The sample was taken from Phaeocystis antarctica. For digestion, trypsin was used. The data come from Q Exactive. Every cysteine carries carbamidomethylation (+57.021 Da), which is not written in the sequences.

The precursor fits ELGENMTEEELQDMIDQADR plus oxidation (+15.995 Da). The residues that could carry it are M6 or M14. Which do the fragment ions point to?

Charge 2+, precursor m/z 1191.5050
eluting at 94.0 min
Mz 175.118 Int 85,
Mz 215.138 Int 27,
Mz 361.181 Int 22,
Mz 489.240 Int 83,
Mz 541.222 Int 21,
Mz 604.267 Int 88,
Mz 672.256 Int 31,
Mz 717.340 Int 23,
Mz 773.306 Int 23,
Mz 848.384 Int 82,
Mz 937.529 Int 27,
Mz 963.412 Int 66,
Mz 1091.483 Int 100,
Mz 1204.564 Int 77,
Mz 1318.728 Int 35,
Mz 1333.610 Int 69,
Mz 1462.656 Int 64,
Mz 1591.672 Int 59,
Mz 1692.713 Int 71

The ion evidence from y7 at 848.384, y9 at 1091.483 and y10 at 1204.564 matches a modified M6 and not a modification on M14. M6 is the modified position, so the peptide reads ELGENM(ox)TEEELQDMIDQADR.

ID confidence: 0.99
Annotated peaks: [(175.118, "y1"), (361.181, "y3"), (489.240, "y4"), (604.267, "y5"), (717.340, "y6"), (848.384, "y7"), (963.412, "y8"), (1091.483, "y9"), (1204.564, "y10"), (1333.610, "y11"), (1462.656, "y12"), (1591.672, "y13"), (1692.713, "y14"), (672.256, "b6-H2O"), (773.306, "b7-H2O"), (215.138, "a2")]